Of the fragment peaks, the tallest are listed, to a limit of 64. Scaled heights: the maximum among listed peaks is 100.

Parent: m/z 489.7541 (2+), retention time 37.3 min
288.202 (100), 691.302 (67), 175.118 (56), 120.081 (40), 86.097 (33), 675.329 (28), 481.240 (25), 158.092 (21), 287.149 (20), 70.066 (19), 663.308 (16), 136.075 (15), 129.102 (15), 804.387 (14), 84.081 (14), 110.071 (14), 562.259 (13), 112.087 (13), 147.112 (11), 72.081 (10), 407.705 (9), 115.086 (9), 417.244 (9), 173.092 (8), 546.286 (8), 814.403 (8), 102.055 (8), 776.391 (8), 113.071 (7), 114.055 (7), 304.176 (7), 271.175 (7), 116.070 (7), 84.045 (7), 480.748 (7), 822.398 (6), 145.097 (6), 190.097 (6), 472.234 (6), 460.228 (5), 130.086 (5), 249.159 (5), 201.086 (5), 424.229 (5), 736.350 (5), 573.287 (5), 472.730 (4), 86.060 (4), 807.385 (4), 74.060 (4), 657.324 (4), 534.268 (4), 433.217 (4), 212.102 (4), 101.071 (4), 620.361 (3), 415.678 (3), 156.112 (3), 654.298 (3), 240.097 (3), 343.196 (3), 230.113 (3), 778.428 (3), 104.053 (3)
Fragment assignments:
288.202,y2
691.302,b5
175.118,y1
120.081,imm. F
86.097,imm. L/I
675.329,y5
481.240,precursor-NH3^2
158.092,y1-NH3
287.149,b2-NH3
663.308,a5
804.387,b6
562.259,b4
112.087,imm. R-NH3
407.705,y6-NH3^2
417.244,y3
546.286,y4
814.403,y6-NH3
102.055,imm. E
776.391,a6
304.176,b2
271.175,y2-NH3
84.045,imm. E-H2O
480.748,precursor-H2O^2
657.324,y5-H2O
534.268,a4
433.217,b3
Candidate: FREEELR
P(correct): 99%
Molecular formula: C42H67N13O14
Calculated mass: 977.4930 Da
Intensity explained: 68%
Bond coverage: 5 of 6
Protein: Trichohyalin (TCHH, Q07283)
Residues: 1362-1368
Residues the ladder does not order: F1-R2

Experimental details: Sample source (organism): Homo sapiens. Experimental condition: material: reconstructed human epidermis. Digested with trypsin. Instrument of acquisition: Q Exactive HF.